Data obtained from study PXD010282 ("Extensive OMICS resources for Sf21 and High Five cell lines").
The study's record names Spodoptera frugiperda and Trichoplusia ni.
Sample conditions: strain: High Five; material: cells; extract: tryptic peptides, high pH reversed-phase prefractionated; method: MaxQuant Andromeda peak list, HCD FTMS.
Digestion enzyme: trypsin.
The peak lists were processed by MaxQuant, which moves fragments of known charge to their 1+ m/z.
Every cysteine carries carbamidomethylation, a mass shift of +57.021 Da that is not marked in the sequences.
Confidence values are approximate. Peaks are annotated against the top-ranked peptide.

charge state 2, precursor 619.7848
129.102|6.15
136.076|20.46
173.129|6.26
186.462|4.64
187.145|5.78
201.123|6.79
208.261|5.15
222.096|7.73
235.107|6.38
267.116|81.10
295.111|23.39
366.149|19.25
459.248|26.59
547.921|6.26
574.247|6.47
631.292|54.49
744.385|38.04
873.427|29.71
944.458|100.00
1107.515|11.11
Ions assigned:
y8: 944.458
a2: 267.116
y5: 631.292
y6: 744.385
y7: 873.427
y3: 459.248
b2: 295.111
imm Y: 136.076
b3: 366.149
y9: 1107.515
internal-YA: 235.107
Proposed sequence: MYAEIGDHFR
ID confidence: 99%
Molecular formula: C55H79N15O16S; Theoretical neutral mass: 1237.5550 Da; Share of listed intensity explained: 88%; Bonds covered: 6 of 9; Protein match: N-glycosylase/DNA lyase (LOC113493672, A0A7E5VGT8); Location: 280-289; Organism: Trichoplusia ni; Measured neutral mass: 1237.555 Da; Stretches of unproven order: G6-D7, H8-R10